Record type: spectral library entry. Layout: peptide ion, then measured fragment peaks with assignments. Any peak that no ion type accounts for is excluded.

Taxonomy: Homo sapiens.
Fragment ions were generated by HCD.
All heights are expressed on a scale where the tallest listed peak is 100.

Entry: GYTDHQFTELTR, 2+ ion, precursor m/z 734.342
110.071 / 58.0 = imm(H)
120.081 / 37.6 = imm(F)
136.076 / 44.7 = imm(Y)
158.092 / 17.7 = y1-NH3
175.119 / 70.3 = y1
193.096 / 59.2 = a2
221.092 / 23.5 = b2
266.123 / 10.0 = HQ internal
276.165 / 10.7 = y2
389.248 / 27.0 = y3
500.286 / 9.6 = y4-H2O
516.266 / 76.1 = y8++
518.290 / 28.1 = y4
546.228 / 21.5 = a5
565.268 / 9.1 = y9-NH3++
573.775 / 10.7 = y9++
574.225 / 30.6 = b5
619.341 / 38.5 = y5
624.301 / 37.3 = y10++
702.279 / 31.1 = b6
725.351 / 72.5 = precursor-H2O++
766.407 / 100.0 = y6
876.456 / 10.5 = y7-H2O
877.444 / 18.3 = y7-NH3
894.467 / 88.4 = y7
1031.531 / 31.3 = y8
1146.535 / 17.3 = y9
P(correct): 0.99

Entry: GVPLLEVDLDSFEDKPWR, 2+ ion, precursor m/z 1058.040
175.118 / 9.9 = y1
183.148 / 25.9 = PL-CO internal
211.143 / 37.6 = PL internal
243.133 / 4.2 = LE internal
254.150 / 16.2 = b3
324.227 / 19.3 = PLL internal
339.238 / 4.4 = a4
367.233 / 9.2 = b4
452.322 / 4.3 = a5
453.269 / 38.9 = PLLE internal
458.249 / 39.2 = y3
480.317 / 15.3 = b5
552.340 / 15.1 = PLLEV internal
586.344 / 65.2 = y4
609.360 / 17.2 = b6
667.363 / 16.5 = PLLEVD internal
701.374 / 12.6 = y5
708.424 / 8.3 = b7
830.421 / 8.9 = y6
874.923 / 18.7 = y14++
970.989 / 8.5 = b17++
977.480 / 5.1 = y7
979.992 / 100.0 = y16++
1064.511 / 41.4 = y8
1179.536 / 38.7 = y9
1292.626 / 23.5 = y10
1407.648 / 54.6 = y11
1506.720 / 38.7 = y12
1635.758 / 37.3 = y13
1748.834 / 19.7 = y14
P(correct): 0.99